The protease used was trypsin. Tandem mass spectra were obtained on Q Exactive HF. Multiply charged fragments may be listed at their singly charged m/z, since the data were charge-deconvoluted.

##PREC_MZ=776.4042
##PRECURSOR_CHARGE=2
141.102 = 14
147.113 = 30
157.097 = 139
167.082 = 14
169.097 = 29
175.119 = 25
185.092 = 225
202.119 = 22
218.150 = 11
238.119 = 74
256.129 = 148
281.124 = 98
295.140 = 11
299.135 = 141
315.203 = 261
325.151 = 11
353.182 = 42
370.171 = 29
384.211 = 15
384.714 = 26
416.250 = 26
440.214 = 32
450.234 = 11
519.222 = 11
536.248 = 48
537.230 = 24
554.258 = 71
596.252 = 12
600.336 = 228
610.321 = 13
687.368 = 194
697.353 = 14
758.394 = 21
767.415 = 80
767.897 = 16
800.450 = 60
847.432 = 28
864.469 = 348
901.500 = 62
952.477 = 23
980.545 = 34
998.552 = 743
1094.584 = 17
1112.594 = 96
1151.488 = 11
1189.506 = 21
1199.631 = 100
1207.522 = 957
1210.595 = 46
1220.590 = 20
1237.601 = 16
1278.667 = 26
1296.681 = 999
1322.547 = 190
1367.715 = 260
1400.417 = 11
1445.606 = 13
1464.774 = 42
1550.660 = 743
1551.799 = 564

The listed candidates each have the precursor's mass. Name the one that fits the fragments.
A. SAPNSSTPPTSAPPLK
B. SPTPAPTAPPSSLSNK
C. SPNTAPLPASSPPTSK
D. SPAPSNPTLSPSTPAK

Candidate D: SPAPSNPTLSPSTPAK.

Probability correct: 99%
Ions assigned:
m/z 1296.68: y13+
m/z 998.55: y10+
m/z 1551.80: parent+
m/z 315.20: y3+
m/z 1367.72: y14+
m/z 600.34: y6+
m/z 185.09: b2+
m/z 687.37: y7+
m/z 256.13: b3+
m/z 299.14: int PSN
m/z 157.10: a2+
m/z 1199.63: y12+
m/z 281.12: int PSN-H2O
m/z 1112.59: y11+
m/z 238.12: b3-H2O+
m/z 554.26: b6+
m/z 901.50: y9+
m/z 800.45: y8+
m/z 536.25: b6-H2O+
m/z 1464.77: y15+
m/z 353.18: b4+
m/z 980.55: y10-H2O+
m/z 440.21: b5+
m/z 147.11: y1+
m/z 169.10: int PA
m/z 370.17: int APSN
m/z 847.43: b9-H2O+
m/z 416.25: y4+
m/z 1278.67: y13-H2O+
m/z 537.23: b6-NH3+
m/z 952.48: b10+
m/z 1220.59: b13-NH3+
m/z 1094.58: y11-H2O+
m/z 1237.60: b13+
m/z 767.90: parent-NH3++
m/z 167.08: b2-H2O+
m/z 141.10: int PA-CO
m/z 610.32: int PSNPTL
m/z 218.15: y2+